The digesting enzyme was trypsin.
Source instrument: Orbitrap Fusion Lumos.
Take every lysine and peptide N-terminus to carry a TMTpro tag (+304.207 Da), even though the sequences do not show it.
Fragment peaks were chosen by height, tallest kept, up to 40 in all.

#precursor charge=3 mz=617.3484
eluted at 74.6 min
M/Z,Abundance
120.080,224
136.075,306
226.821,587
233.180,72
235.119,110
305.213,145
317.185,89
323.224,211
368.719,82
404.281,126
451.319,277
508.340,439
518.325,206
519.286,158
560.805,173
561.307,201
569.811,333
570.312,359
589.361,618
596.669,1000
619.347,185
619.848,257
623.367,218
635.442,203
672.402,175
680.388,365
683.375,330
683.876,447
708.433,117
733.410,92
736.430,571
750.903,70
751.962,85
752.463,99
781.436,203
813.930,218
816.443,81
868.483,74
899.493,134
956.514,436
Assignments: 451.319 -> y(1), 508.340 -> y(2), 623.367 -> y(3), 680.388 -> y(4), 781.436 -> y(5), 404.281 -> b(1), 518.325 -> b(2), 589.361 -> b(3), 736.430 -> b(4), 899.493 -> b(5), 956.514 -> b(6), 708.433 -> a(4), 120.080 -> imm. F, 136.075 -> imm. Y, 305.213 -> tag ion
Leading candidate: VNAFYGLTGDGK
Chance of being right: 0.50
Also possible: VNAFYGITGDGK (prob. 0.50)